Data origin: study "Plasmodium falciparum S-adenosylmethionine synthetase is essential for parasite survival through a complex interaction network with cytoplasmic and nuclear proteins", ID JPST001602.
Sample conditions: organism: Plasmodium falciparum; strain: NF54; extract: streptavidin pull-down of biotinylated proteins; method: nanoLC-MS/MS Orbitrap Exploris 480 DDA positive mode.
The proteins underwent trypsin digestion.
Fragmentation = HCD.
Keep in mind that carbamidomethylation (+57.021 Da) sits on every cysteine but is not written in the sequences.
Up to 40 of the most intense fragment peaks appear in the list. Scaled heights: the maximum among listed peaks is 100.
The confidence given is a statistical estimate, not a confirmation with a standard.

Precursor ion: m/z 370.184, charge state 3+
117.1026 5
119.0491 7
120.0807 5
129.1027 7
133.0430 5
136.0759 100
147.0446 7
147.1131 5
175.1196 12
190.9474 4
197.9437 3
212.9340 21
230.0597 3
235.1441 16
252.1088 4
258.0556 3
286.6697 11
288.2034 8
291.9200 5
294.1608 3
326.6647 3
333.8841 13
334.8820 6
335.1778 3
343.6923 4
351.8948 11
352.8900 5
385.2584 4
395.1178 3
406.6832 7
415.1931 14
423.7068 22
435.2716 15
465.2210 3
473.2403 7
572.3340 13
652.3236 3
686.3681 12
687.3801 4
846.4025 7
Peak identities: 175.1196 is y1; 288.2034 is y2; 435.2716 is y3; 572.3340 is y4; 286.6697 is y4^2; 686.3681 is y5; 343.6923 is y5^2; 846.4025 is y6; 423.7068 is y6^2; 473.2403 is y7^2; 335.1778 is y5-17^2; 415.1931 is y6-17^2; 235.1441 is a2; 252.1088 is int NH; 120.0807 is imm. F; 133.0430 is imm. C(cam); 136.0759 is imm. Y
Assignment: YVCNHFIR
Match confidence: 0.99
Mods: only the fixed ones | Elemental formula: C50H73N15O12S | Theoretical neutral mass: 1107.5284 Da